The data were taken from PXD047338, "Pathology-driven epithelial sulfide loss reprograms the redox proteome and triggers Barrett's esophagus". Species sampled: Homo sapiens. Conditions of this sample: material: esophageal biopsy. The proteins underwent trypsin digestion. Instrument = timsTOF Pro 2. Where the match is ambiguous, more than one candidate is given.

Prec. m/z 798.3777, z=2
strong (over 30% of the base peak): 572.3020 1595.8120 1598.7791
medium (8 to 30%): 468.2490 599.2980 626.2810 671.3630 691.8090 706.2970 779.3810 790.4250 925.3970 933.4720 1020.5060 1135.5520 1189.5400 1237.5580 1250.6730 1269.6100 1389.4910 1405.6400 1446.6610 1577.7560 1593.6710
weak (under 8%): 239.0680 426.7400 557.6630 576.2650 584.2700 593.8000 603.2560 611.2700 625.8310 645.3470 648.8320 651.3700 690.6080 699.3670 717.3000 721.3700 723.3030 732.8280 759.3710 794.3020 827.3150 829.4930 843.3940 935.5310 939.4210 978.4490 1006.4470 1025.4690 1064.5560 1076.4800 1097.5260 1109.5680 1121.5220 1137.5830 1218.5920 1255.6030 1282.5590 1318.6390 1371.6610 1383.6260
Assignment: IVTM[+15.9949]DSN[+0.9840]FVPVNDK
Est. probability: 0.95
PTMs: oxidation on M4 and deamidation on N7
Formula: C69H110N16O25S
Monoisotopic mass: 1594.7549 Da
Precursor mass error: -8.8 ppm
Matched intensity: 26%
Bond coverage: 7 of 13
Source protein: Alpha-2-macroglobulin-like protein 1 (A2ML1, A8K2U0)
Protein positions: 141-154
Interpreted peaks: y5 at 572.3020, y9 at 1020.5060, y6 at 671.3630, b8 at 925.3970, y8 at 933.4720, b10 at 1121.5220, y11 at 1282.5590, b9-H2O at 1006.4470, b5 at 576.2650, y13-H2O++ at 732.8280, y12 at 1383.6260